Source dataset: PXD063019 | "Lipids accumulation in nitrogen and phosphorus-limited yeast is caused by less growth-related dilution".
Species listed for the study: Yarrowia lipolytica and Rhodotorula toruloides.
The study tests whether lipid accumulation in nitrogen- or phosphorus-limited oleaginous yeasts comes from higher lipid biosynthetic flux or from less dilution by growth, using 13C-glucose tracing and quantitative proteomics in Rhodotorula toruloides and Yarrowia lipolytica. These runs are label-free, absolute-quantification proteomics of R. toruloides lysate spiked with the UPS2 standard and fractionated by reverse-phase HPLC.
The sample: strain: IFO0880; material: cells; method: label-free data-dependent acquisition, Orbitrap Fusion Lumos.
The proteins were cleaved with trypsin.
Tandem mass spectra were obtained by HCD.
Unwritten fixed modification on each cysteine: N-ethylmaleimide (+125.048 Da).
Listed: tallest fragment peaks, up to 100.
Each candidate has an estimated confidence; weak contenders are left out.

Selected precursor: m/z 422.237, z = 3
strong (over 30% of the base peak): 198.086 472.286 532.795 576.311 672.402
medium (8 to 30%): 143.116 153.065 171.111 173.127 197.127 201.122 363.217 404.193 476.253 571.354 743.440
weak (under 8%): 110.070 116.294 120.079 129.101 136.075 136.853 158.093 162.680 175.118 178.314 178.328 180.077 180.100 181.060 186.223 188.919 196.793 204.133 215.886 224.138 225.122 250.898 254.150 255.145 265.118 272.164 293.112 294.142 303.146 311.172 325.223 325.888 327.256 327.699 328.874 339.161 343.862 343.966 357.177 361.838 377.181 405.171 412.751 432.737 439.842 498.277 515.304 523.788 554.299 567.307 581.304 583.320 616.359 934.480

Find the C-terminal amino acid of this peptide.
R, that is, arginine.

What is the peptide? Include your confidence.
{"ISLSTFTPSRR": "very high, 98%"}

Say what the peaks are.
175.118 [y1] | 515.304 [y4] | 432.737 [y7^2] | 476.253 [y8^2] | 532.795 [y9^2] | 576.311 [y10^2] | 201.122 [b2] | 934.480 [b9] | 158.093 [y1-NH3] | 498.277 [y4-NH3] | 523.788 [y9-H2O^2] | 567.307 [y10-H2O^2] | 173.127 [a2] | 120.079 [immonium F]

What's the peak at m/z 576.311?
Assignment for m/z 576.311: y10^2, i.e. the last 10 residues (SLSTFTPSRR), charge 2+.

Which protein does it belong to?
L-ornithine N(5)-monooxygenase [NAD(P)H] (FGENESH: predicted gene_15.170, A0A0K3CPW6, Rhodotorula toruloides), residues 137 to 147; it is shared, with other genes numbering 2.

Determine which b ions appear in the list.
b2 and b9.